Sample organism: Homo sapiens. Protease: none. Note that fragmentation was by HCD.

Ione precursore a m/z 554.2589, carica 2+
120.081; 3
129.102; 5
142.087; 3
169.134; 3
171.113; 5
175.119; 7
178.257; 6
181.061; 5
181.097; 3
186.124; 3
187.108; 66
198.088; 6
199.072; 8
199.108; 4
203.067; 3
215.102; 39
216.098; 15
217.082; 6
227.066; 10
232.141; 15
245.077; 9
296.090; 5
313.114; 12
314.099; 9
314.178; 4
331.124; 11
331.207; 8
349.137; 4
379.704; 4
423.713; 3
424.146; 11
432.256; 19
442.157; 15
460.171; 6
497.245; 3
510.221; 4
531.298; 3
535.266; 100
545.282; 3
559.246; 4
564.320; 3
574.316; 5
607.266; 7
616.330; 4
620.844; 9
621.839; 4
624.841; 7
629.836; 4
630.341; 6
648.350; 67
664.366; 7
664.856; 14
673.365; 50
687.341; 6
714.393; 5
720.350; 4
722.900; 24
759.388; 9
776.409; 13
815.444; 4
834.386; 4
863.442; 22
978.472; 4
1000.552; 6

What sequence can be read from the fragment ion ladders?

The 2+ precursor at m/z 554.2589 corresponds to a neutral mass of 1106.503 Da.

y ions in order from the C-terminus, measured from water plus a proton (19.018):
y1 175.119: +156.101 = R
y2 232.141: +57.022 = G
y3 331.207: +99.066 = V
y4 432.256: +101.049 = T
y5 535.266: +103.010 = C
y6 648.350: +113.084 = L/I
y7 776.409: +128.059 = Q
y8 863.442: +87.033 = S
y9 978.472: +115.030 = D
Delta (MH+ - last y): 129.04 = E

b series, read from the N-terminus, beginning at a proton (1.007):
b2 245.077: +244.070 = a gap (could be D + E, or M(+15.99) + P, in either order)
b4 460.171: +215.094 = a gap (could be N + T, or Q + S, in either order)

EDSQICTVGR, calculated mass 1106.503 Da, is the peptide that was matched. Caveat: nothing in these steps tells L from I.

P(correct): 0.99
Labelled peaks: y1 (175.119); int SQ-H2O (198.088); int DS (203.067); int SQ (216.098); a2 (217.082); b2-H2O (227.066); y2 (232.141); b2 (245.077); int DSQ-H2O (313.114); b3-H2O (314.099); int DSQ (331.124); y3 (331.207); y7-H2O²⁺ (379.704); y8-NH3²⁺ (423.713); y4 (432.256); b4-H2O (442.157); b4 (460.171); y5 (535.266); y6-H2O (630.341); y6 (648.350); y7-NH3 (759.388); y7 (776.409); y8 (863.442); y9 (978.472)